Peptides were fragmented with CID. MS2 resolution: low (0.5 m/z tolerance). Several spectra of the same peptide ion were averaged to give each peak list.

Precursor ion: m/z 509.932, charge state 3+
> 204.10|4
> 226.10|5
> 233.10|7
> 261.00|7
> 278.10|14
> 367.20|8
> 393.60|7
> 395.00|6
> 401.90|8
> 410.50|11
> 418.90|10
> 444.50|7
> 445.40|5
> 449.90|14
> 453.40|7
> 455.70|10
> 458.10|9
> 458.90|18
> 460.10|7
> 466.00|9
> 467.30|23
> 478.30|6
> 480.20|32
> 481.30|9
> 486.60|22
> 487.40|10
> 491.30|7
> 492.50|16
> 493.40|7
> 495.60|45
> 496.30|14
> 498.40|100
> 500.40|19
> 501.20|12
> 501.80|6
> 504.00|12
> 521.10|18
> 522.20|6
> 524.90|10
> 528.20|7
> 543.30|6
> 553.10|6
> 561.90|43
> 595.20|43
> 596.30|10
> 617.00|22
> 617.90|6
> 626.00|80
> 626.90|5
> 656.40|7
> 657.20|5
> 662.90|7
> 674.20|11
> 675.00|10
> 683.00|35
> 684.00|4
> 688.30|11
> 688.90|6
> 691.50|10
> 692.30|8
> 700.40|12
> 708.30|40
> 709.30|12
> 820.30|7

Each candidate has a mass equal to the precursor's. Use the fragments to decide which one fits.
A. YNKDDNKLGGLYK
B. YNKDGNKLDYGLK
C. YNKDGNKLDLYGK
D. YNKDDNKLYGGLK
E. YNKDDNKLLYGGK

The peptide is YNKDGNKLDLYGK (C). Matched fragment ions of the b and y series: 13 for A, 18 for B, 20 for C, 10 for D and 12 for E.

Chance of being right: 99%
Fragment ions: 204.10: y2 | 278.10: b2 | 367.20: y3 | 418.90: y7++ | 467.30: b8++ | 480.20: y4 | 481.30: y4 iso1 | 521.10: b4 | 522.20: b4 iso1 | 524.90: b9++ | 561.90: y10++ | 595.20: y5 | 596.30: y5 iso1 | 626.00: y11++ | 662.90: b11++ | 683.00: y12++ | 691.50: b12++ | 708.30: y6 | 709.30: y6 iso1 | 820.30: b7